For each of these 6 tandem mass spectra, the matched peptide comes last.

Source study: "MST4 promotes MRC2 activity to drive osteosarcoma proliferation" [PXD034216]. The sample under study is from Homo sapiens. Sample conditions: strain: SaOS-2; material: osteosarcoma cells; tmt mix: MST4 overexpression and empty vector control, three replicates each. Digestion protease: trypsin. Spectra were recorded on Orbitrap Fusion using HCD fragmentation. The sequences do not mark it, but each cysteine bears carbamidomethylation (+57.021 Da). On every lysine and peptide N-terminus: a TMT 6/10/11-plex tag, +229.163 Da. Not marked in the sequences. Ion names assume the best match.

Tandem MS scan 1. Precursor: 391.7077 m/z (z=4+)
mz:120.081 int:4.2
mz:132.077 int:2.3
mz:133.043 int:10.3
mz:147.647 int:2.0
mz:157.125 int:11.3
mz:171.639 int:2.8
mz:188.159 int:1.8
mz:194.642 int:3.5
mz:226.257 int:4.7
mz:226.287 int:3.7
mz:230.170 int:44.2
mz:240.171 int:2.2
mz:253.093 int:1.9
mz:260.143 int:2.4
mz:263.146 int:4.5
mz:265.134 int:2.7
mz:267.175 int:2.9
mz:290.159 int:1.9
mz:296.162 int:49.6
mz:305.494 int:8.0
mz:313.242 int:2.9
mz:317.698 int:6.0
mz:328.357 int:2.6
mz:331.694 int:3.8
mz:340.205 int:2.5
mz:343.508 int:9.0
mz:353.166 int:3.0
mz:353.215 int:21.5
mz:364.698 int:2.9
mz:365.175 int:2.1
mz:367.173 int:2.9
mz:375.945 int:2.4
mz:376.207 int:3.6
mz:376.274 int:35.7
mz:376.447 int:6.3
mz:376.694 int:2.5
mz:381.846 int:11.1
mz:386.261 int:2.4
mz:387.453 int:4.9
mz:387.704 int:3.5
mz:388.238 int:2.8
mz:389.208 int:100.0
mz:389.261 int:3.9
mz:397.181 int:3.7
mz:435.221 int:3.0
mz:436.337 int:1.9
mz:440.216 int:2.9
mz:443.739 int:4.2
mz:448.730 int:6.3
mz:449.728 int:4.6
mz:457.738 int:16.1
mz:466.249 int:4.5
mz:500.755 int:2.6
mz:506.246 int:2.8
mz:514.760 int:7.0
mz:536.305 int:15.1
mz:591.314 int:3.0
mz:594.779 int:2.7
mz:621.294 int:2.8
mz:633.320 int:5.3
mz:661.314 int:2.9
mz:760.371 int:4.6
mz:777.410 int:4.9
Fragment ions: 376.274 = y1 +K, 536.305 = y2 +C, 267.175 = b2++ +FR, 331.694 = b3++ +E, 777.410 = b4 +D, 389.208 = b4++, 457.738 = b5++ +H, 305.494 = b5+++, 514.760 = b6++ +N, 343.508 = b6+++, 594.779 = b7++ +C, 260.143 = y2-NH3++, 633.320 = y3-NH3, 448.730 = b5-H2O++, 506.246 = b6-NH3++, 387.453 = p-NH3++++, 253.093 = internal DH, 120.081 = imm. F, 133.043 = imm. C(cam), 230.170 = intact tag, 387.704 = p-NH3++++ M+1
Best match: FREDHNCK 99%
Calculated monoisotopic mass: 1562.8029 Da | Mass error: -0.8 ppm | Bond coverage: 6 of 7

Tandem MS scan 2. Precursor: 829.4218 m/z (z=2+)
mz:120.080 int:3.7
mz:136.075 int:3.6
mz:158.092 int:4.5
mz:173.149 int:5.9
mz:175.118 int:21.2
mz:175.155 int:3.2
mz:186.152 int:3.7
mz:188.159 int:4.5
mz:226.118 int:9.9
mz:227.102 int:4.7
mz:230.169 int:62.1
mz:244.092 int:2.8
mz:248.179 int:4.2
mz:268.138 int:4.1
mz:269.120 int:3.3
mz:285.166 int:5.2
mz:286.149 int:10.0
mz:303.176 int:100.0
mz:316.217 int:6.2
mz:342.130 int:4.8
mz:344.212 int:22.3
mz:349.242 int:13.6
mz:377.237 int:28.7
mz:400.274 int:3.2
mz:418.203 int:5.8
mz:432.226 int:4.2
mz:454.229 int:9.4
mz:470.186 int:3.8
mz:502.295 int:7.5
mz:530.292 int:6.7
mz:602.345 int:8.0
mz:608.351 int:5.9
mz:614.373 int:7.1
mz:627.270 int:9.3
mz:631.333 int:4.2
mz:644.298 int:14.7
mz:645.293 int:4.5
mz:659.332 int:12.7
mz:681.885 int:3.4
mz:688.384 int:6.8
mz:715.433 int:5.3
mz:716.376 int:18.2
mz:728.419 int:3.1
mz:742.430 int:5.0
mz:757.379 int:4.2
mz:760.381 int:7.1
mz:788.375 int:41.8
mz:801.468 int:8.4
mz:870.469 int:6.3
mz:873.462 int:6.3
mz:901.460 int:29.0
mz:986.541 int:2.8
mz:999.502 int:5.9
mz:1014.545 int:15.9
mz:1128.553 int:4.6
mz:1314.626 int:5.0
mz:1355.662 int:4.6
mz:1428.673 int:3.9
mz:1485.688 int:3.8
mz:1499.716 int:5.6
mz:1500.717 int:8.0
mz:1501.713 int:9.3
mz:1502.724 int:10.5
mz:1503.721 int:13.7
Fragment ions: 175.118 = y1 +R, 303.176 = y2 +Q, 418.203 = y3 +D, 644.298 = y5 +PE, 757.379 = y6 +I, 870.469 = y7 +I, 999.502 = y8 +E, 1128.553 = y9 +E, 1314.626 = y10 +W, 344.212 = b1 +N, 530.292 = b2 +W, 659.332 = b3 +E, 788.375 = b4 +E, 901.460 = b5 +I, 1014.545 = b6 +I, 1355.662 = b9 +PED, 158.092 = y1-NH3, 285.166 = y2-H2O, 286.149 = y2-NH3, 627.270 = y5-NH3, 316.217 = a1, 502.295 = a2, 631.333 = a3, 760.381 = a4, 873.462 = a5, 986.541 = a6, 227.102 = internal PE, 244.092 = internal DQ, 342.130 = internal PED, 470.186 = internal PEDQ, 230.169 = intact tag
Best match: NWEEIIPEDQR 99%
Calculated monoisotopic mass: 1656.8310 Da | Mass error: -1.2 ppm | Bond coverage: 9 of 10

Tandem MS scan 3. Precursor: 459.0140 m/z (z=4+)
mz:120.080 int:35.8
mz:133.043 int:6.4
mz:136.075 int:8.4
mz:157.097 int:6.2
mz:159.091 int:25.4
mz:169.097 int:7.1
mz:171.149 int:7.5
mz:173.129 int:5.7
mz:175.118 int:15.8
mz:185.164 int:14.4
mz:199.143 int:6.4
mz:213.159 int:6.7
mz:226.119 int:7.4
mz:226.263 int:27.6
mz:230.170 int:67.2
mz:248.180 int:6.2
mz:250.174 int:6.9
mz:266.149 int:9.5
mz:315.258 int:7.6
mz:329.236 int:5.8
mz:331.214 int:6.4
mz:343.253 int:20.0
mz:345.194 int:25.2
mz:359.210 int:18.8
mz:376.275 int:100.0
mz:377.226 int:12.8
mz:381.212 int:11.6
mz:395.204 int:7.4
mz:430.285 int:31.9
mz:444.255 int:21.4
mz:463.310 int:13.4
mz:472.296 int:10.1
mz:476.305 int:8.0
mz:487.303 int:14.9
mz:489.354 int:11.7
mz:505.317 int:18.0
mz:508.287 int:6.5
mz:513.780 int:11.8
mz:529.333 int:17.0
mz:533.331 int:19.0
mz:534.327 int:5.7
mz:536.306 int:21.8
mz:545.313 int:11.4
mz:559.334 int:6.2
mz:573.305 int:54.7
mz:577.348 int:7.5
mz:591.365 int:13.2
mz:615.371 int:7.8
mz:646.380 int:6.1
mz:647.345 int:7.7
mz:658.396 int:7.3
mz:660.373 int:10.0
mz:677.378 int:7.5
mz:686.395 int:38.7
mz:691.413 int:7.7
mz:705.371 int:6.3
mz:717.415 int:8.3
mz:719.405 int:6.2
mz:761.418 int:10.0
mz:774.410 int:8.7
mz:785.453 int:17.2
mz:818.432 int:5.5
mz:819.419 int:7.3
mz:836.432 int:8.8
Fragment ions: 376.275 = y1 +K, 463.310 = y2 +S, 577.348 = y3 +N, 836.432 = y6 +SGD, 329.236 = b1 +V, 573.305 = b3 +DE, 686.395 = b4 +I, 785.453 = b5 +V, 559.334 = y3-H2O, 818.432 = y6-H2O, 819.419 = y6-NH3, 545.313 = a3, 658.396 = a4, 230.170 = intact tag
Best match: VDEIVVLSGDNSK 99%
Calculated monoisotopic mass: 1832.0297 Da | Mass error: -1.5 ppm | Bond coverage: 8 of 12

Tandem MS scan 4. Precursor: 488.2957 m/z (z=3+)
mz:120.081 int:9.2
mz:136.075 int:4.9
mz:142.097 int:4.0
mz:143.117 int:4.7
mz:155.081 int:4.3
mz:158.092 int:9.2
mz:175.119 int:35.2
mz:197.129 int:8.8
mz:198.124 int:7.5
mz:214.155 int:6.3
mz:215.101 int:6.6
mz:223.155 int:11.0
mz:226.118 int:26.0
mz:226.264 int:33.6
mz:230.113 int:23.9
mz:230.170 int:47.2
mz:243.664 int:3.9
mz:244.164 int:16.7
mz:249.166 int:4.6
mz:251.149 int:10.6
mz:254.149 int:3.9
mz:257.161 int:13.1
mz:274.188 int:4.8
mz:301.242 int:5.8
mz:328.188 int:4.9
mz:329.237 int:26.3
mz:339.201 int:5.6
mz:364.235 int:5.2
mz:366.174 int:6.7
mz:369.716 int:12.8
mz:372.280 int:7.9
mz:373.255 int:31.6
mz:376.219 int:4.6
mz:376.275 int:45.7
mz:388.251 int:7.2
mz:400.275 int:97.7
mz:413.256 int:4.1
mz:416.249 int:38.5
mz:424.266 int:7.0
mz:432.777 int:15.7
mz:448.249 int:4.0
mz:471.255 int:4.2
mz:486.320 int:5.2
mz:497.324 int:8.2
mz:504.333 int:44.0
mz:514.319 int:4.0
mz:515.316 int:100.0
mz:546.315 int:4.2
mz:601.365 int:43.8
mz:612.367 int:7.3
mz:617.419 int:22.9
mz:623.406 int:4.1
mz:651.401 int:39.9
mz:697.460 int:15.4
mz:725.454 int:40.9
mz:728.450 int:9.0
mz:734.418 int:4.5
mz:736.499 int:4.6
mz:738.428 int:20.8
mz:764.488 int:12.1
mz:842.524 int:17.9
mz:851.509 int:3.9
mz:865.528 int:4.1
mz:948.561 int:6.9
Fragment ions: 175.119 = y1 +R, 274.188 = y2 +V, 373.255 = y3 +V, 601.365 = y5 +LD, 738.428 = y6 +H, 369.716 = y6++, 851.509 = y7 +L, 948.561 = y8 +P, 416.249 = b1 +W, 515.316 = b2 +V, 612.367 = b3 +P, 725.454 = b4 +L, 158.092 = y1-NH3, 257.161 = y2-NH3, 471.255 = y4-NH3, 388.251 = a1, 697.460 = a4, 328.188 = internal LDV, 364.235 = internal LHL, 366.174 = internal HLD, 230.170 = intact tag
Best match: WVPLHLDVVR 99%
Calculated monoisotopic mass: 1461.8659 Da | Mass error: -0.4 ppm | Bond coverage: 8 of 9

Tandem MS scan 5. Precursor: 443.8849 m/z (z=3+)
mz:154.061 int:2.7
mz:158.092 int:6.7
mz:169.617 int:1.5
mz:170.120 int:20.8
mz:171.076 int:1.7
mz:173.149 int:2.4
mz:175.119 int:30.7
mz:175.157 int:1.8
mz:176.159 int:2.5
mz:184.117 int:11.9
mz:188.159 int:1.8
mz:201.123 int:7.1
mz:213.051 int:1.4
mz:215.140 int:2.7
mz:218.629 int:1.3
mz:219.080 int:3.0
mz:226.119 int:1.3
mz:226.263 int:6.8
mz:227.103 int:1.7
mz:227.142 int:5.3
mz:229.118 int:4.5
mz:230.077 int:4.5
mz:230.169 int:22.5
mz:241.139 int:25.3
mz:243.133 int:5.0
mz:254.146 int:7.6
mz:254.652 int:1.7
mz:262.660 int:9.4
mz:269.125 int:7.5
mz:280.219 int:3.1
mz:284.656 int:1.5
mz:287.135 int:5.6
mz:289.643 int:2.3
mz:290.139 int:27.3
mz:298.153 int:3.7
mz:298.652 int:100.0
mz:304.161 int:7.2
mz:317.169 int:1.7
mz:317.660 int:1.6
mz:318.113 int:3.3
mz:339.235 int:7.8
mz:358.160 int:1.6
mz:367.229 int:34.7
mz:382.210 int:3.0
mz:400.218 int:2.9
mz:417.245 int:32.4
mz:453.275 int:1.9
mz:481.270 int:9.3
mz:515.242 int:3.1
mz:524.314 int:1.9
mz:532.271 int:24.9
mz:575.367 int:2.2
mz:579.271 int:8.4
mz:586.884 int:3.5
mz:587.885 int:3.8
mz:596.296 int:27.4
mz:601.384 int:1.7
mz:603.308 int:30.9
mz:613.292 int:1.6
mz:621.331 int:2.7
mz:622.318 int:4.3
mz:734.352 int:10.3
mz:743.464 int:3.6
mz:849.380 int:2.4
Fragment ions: 175.119 = y1 +R, 304.161 = y2 +E, 417.245 = y3 +L, 532.271 = y4 +D, 603.308 = y5 +A, 734.352 = y6 +M, 849.380 = y7 +D, 367.229 = b1 +H, 184.117 = b1++, 481.270 = b2 +N, 241.139 = b2++, 596.296 = b3 +D, 298.652 = b3++, 158.092 = y1-NH3, 287.135 = y2-NH3, 400.218 = y3-NH3, 515.242 = y4-NH3, 579.271 = b3-NH3, 290.139 = b3-NH3++, 339.235 = a1, 453.275 = a2, 201.123 = internal DL-CO, 215.140 = internal LE-CO, 229.118 = internal DL, 230.077 = internal ND, 243.133 = internal LE, 318.113 = internal DMA, 358.160 = internal DLE, 230.169 = intact tag
Best match: HNDMADLER 99%
Calculated monoisotopic mass: 1328.6346 Da | Mass error: -1.3 ppm | Bond coverage: 8 of 8

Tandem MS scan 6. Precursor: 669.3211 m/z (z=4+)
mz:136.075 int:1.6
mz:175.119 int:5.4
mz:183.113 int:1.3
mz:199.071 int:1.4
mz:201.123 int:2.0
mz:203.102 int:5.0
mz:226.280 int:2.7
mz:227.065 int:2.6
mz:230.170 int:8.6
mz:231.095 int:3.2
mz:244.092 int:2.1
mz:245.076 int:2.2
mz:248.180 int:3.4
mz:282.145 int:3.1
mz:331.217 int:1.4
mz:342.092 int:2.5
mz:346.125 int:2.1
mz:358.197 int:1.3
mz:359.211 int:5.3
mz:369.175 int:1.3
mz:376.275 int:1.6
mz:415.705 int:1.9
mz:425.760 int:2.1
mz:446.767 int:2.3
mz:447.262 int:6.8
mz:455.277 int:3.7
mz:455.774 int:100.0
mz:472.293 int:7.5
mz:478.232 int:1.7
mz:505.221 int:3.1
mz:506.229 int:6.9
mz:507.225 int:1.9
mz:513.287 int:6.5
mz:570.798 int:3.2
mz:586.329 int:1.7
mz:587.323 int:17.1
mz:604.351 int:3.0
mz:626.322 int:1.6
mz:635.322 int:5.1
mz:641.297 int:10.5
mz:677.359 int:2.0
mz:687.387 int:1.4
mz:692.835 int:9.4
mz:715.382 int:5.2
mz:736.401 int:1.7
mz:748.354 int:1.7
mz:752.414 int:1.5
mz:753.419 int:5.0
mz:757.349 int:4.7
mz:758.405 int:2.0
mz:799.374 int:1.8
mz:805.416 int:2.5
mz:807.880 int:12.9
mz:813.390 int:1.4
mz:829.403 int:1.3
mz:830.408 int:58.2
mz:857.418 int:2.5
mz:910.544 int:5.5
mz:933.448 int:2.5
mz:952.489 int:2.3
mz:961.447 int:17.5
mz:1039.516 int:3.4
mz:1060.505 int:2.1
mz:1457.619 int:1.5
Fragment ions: 175.119 = y1 +R, 910.544 = y6, 455.774 = y6++, 513.287 = y7++ +D, 570.798 = y8++ +D, 635.322 = y9++ +E, 692.835 = y10++ +D, 757.349 = y11++ +E, 807.880 = y12++ +T, 857.418 = y13++ +V, 359.211 = b1 +E, 472.293 = b2 +L, 587.323 = b3 +D, 715.382 = b4 +Q, 830.408 = b5 +D, 961.447 = b6 +M, 446.767 = y6-H2O++, 447.262 = y6-NH3++, 626.322 = y9-H2O++, 748.354 = y11-H2O++, 799.374 = y12-NH3++, 331.217 = a1, 687.387 = a4, 933.448 = a6, 183.113 = internal VT-H2O, 201.123 = internal VT, 203.102 = internal TE-CO, 227.065 = internal ED-H2O, 231.095 = internal TE, 244.092 = internal DQ, 245.076 = internal ED, 346.125 = internal TED, 230.170 = intact tag
Best match: ELDQDMVTEDEDDPGSHKR 99%
Calculated monoisotopic mass: 2673.2594 Da | Mass error: -1.5 ppm | Bond coverage: 14 of 18